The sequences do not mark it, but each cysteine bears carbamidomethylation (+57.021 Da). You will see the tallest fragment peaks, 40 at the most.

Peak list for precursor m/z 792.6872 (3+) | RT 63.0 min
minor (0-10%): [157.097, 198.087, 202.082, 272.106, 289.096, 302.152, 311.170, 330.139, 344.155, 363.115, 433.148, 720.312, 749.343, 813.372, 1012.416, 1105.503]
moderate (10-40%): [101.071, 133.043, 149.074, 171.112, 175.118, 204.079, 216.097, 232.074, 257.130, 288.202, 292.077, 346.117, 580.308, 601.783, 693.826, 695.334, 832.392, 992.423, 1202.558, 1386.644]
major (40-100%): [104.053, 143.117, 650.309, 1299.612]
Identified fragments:
* 101.071 = immonium Q
* 104.053 = immonium M
* 133.043 = immonium C(cam)
* 143.117 = a2
* 171.112 = b2
* 175.118 = y1
* 198.087 = internal SQ-H2O
* 202.082 = internal NS
* 204.079 = internal CA-CO
* 216.097 = internal SQ
* 232.074 = internal CA
* 288.202 = y2
* 292.077 = internal MC
* 302.152 = b3
* 330.139 = internal NSQ
* 344.155 = internal SQQ
* 346.117 = internal CAN
* 363.115 = internal MCA
* 433.148 = internal CANS
* 580.308 = y4
* 601.783 = y9^2
* 650.309 = y10^2
* 693.826 = y11^2
* 695.334 = y5
* 720.312 = internal PPLCHD
* 749.343 = y12-NH3^2
* 813.372 = y13-NH3^2
* 832.392 = y6
* 992.423 = y7
* 1105.503 = y8
* 1202.558 = y9
* 1299.612 = y10
* 1386.644 = y11
Top candidate: GLMCANSQQSPPLCHDYELR (prob. 99%)
PTMs: only the fixed ones
Elemental formula: C98H154N30O33S3
Theoretical neutral mass: 2375.0457 Da
Error: -2.5 ppm
Matched intensity: 90%
Cleavages seen: 12 of 19
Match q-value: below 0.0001
Source protein: Mucin-5B (MUC5B, Q9HC84)
Location: 1404-1423
Order not shown by the fragments: G1-L2, C4-Q9, Y17-E18

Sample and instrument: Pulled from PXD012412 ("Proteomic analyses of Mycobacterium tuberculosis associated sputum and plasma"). The study's record names Mycobacterium tuberculosis and Homo sapiens. Experimental condition: extract: FASP tryptic digest. The peptides result from digestion with trypsin. Fragmentation: HCD; instrument: Q Exactive.